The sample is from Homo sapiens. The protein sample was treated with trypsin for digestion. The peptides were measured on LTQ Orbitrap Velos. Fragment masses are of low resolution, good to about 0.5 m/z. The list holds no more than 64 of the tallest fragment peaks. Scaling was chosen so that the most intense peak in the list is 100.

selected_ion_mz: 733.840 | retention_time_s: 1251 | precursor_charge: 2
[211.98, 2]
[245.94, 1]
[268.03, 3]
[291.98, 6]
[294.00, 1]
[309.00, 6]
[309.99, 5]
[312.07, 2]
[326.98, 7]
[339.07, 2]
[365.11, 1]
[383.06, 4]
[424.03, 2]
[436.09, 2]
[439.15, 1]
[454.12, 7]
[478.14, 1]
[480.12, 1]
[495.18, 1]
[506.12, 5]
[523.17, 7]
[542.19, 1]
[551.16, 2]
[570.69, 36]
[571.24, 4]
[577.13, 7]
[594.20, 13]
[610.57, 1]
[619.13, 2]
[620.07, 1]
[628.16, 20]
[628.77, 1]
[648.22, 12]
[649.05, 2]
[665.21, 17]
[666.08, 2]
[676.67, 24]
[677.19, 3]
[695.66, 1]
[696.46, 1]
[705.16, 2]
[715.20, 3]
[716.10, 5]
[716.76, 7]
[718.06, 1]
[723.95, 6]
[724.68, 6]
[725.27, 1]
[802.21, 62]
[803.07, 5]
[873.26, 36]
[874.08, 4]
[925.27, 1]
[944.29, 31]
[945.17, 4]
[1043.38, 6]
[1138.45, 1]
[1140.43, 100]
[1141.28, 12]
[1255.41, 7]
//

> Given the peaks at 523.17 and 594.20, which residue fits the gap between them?
Gap of 71.03 observed, consistent with residue mass 71.04 for alanine (A).

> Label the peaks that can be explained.
y3 +YTR at 439.15 | y5 +YC at 705.16 | y6 +P at 802.21 | y7 +A at 873.26 | y8 +A at 944.29 | y9 +V at 1043.38 | y10 +P at 1140.43 | y10 2+ at 570.69 | y11 +D at 1255.41 | y11 2+ at 628.16 | y12 2+ +P at 676.67 | b2 +NP at 211.98 | b3 +D at 326.98 | b5 +PV at 523.17 | b6 +A at 594.20 | b7 +A at 665.21 | b3-H2O at 309.00 | b5-NH3 at 506.12 | b6-NH3 at 577.13 | b7-NH3 at 648.22 | prec-H2O 2+ at 724.68 | b7-NH3 13C at 649.05 | b7 13C at 666.08 | y6 13C at 803.07 | y7 13C at 874.08 | y8 13C at 945.17 | y10 13C at 1141.28

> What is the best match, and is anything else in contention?
NPDPVAAPYCYTR
Confidence in the match: 99%